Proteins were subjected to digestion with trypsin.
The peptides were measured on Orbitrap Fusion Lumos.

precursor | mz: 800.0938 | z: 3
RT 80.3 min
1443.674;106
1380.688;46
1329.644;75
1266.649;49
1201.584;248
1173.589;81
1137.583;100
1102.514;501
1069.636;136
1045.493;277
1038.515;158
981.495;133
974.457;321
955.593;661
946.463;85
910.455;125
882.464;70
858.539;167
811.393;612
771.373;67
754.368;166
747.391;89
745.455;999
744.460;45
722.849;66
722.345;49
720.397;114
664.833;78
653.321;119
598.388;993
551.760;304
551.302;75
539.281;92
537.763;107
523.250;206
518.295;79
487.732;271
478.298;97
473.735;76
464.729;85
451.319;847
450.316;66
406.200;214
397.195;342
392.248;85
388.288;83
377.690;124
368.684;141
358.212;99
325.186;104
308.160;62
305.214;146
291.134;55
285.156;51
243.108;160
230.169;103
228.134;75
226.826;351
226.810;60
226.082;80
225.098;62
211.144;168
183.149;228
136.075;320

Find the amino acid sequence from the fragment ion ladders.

Neutral mass 2397.260 Da (precursor m/z 800.0938, 3+).

Series: y; read from: C-terminus; start: water plus a proton (19.018):
y1 451.319: +432.301 = K(+304.21)
y2 598.388: +147.069 = F
y3 745.455: +147.067 = F
y4 858.539: +113.084 = L/I
y5 955.593: +97.054 = P
y6 1069.636: +114.043 = N
Subtract the last y ion from the whole peptide (MH+): 1328.63 = a gap, left open

The b-ion series, read from the N-terminus, with a start of 1.007 (one proton):
b1 392.248: +391.241 = S with the terminal +304.21
b2 539.281: +147.033 = M(+15.99)
b3 653.321: +114.040 = N
b4 754.368: +101.047 = T
b5 811.393: +57.025 = G
b6 974.457: +163.064 = Y
b7 1045.493: +71.036 = A
b8 1102.514: +57.021 = G
b9 1201.584: +99.070 = V
b10 1329.644: +128.060 = Q
b11 1443.674: +114.030 = N

[+304.2071]-SM[+15.9949]NTGYAGVQNPLFFK[+304.2071] is the matched peptide, and its calculated mass is 2397.265 Da. The masses do not tell L from I, so that choice is not read from the ladders.

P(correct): 99%
Annotated peaks: 136.08 (imm Y) | 183.15 (PL-CO internal) | 211.14 (PL internal) | 228.13 (VQ internal) | 243.11 (QN internal) | 285.16 (GVQ internal) | 305.21 (tag ion) | 325.19 (NPL internal) | 358.21 (PLF internal) | 392.25 (b1+) | 451.32 (y1+) | 478.30 (y5++) | 539.28 (b2+) | 598.39 (y2+) | 653.32 (b3+) | 745.46 (y3+) | 747.39 (b5-CH4SO+) | 754.37 (b4+) | 811.39 (b5+) | 858.54 (y4+) | 910.46 (b6-CH4SO+) | 946.46 (a6+) | 955.59 (y5+) | 974.46 (b6+) | 981.50 (b7-CH4SO+) | 1038.52 (b8-CH4SO+) | 1045.49 (b7+) | 1069.64 (y6+) | 1102.51 (b8+) | 1137.58 (b9-CH4SO+) | 1173.59 (a9+) | 1201.58 (b9+) | 1329.64 (b10+) | 1443.67 (b11+)